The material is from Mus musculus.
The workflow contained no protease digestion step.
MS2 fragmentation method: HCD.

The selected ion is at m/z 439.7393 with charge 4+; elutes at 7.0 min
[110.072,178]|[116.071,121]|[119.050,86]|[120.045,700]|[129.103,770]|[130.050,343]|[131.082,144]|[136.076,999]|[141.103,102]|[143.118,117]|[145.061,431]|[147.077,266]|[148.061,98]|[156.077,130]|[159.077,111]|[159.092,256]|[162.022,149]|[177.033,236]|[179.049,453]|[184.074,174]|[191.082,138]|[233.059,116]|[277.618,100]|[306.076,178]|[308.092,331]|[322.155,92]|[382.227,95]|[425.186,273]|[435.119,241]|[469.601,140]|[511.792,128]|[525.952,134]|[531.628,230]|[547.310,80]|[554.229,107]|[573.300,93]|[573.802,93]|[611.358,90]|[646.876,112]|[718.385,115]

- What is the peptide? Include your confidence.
  YWNAKAPHKQKKEQ
Confidence in the match: 99%

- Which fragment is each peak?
  136.076: imm(Y), 130.050: y1-17, 147.077: y1, 159.092: imm(W), 531.628: y13^3, 110.072: imm(H), 469.601: y12^3, 511.792: y8^2, 646.876: y11^2, 322.155: a2, 611.358: y10^2, 547.310: y9^2

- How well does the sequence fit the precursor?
  The theoretical value, m/z 439.7377, yields a relative error of +3.7 ppm.

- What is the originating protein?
  Mannose-P-dolichol utilization defect 1 protein (Mpdu1, Q9R0Q9), residues 234 to 247.